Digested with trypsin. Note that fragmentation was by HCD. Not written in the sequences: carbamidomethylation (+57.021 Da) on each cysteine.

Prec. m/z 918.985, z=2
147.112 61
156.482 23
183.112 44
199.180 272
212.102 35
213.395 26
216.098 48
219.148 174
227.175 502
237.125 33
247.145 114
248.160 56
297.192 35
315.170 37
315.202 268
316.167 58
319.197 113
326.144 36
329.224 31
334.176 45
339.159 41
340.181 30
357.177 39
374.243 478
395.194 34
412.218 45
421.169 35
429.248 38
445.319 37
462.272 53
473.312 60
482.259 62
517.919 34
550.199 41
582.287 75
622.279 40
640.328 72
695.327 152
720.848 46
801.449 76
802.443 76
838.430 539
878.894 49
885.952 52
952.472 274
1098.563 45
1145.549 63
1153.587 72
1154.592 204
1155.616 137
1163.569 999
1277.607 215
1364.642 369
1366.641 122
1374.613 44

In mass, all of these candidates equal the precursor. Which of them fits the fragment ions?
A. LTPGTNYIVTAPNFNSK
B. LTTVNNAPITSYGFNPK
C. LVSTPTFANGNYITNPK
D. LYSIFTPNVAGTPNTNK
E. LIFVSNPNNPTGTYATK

Choose E, LIFVSNPNNPTGTYATK.

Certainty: 90%
Peak labels:
1163.569 y11
838.430 y8
227.175 b2
374.243 b3
1364.642 y13
952.472 y9
199.180 a2
1277.607 y12
219.148 FV-CO internal
247.145 FV internal
319.197 y3
582.287 y11++
640.328 y6
1145.549 y11-H2O
482.259 y4
147.112 y1
473.312 b4
316.167 FVS-H2O internal
248.160 y2
334.176 FVS internal
357.177 PTGT internal
445.319 a4
326.144 NPN internal
212.102 NP internal
Likely co-fragmented peptide: GDFTM[+15.9949]IGGTHPIEFPAK, 2+, precursor 917.45. Ions: y3 315.202, b4 421.169, y4 462.272, y7 801.449